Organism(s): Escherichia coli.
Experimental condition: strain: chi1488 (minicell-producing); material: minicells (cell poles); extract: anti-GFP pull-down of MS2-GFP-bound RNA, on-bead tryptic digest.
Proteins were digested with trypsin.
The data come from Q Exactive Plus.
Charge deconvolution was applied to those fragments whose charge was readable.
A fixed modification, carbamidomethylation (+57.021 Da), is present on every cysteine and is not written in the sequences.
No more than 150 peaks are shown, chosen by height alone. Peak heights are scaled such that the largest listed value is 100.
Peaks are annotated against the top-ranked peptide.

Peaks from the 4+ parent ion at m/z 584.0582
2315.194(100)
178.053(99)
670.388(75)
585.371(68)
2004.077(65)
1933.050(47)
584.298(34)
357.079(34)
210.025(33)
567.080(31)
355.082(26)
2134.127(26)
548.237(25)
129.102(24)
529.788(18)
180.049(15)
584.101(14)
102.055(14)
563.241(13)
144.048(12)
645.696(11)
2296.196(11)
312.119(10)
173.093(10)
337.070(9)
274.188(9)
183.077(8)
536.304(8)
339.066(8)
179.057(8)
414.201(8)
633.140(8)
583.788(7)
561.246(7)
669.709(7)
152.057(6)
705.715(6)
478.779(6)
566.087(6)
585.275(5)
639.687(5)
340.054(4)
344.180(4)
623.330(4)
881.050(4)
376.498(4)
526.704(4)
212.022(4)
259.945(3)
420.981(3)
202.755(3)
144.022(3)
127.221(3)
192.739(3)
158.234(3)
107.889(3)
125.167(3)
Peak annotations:
274.188: y_2
670.388: y_6
478.779: y_9 2+
1933.050: y_18
2004.077: y_19
183.077: b_2-H2O
312.119: b_3-H2O
102.055: a_1
173.093: a_2
Leading candidate: EAEAGNTKYAKVDGTKPVAEVR, high
Molecular formula: C100H165N29O35
Calculated mass: 2332.2023 Da
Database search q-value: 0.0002
Source protein: Adenylate kinase (adk, P69442)
Order not shown by the fragments: E1-E3, G5-D13, G14-K16, P17-E20, V21-R22